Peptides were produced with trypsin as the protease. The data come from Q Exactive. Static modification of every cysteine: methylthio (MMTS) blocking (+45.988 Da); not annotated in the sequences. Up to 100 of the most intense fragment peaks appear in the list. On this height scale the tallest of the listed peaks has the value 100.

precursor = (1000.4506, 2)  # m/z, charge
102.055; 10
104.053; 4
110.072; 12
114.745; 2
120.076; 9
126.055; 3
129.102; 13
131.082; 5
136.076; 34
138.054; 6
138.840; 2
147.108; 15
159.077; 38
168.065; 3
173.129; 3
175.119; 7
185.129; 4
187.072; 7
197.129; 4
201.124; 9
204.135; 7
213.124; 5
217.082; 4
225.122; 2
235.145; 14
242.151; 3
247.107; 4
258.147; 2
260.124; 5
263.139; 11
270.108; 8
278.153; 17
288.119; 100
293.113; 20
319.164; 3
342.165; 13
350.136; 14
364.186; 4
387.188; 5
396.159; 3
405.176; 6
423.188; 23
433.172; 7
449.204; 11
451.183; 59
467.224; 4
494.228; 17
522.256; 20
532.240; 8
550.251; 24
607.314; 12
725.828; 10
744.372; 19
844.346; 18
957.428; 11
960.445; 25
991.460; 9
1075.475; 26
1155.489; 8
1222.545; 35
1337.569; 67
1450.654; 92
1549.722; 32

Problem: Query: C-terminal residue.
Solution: K, that is, lysine.

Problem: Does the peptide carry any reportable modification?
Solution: No, none to report.

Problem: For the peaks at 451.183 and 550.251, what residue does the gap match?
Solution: It works out to 99.068, which fits valine (V) (residue mass 99.068).

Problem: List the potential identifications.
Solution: TGEYVLDFDSEHLSEMK
Match confidence: secure
Competing matches: none close

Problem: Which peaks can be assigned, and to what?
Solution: {"b3+": 288.119, "y12+": 1450.654, "y11+": 1337.569, "b4+": 451.183, "b2+": 159.077, "y10+": 1222.545, "Imm-Y": 136.076, "y13+": 1549.722, "y9+": 1075.475, "y8+": 960.445, "b5+": 550.251, "a4+": 423.188, "EY internal": 293.113, "a5+": 522.256, "y6+": 744.372, "y4+": 494.228, "y2+": 278.153, "GEY internal": 350.136, "YV-CO internal": 235.145, "y1-H2O+": 129.102, "y5+": 607.314, "Imm-H": 110.072, "YV internal": 263.139, "GEYV internal": 449.204, "y12++": 725.828, "Imm-E": 102.055, "LS internal": 201.124, "b3-H2O+": 270.108, "b5-H2O+": 532.240, "GE internal": 187.072, "b4-H2O+": 433.172, "a3+": 260.124, "a2+": 131.082, "SEHL internal": 467.224, "Imm-M": 104.053, "SE internal": 217.082, "LS-CO internal": 173.129}

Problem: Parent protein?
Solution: Wings apart-like protein homolog (WAPL, A0A8V0Y6K3), residues 303 to 319.

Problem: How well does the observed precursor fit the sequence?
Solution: m/z (calc) = 1000.4513; error = -0.7 ppm.

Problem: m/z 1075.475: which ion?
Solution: m/z 1075.475 corresponds to y9+, i.e. the last 9 residues (DSEHLSEMK), charge 1+.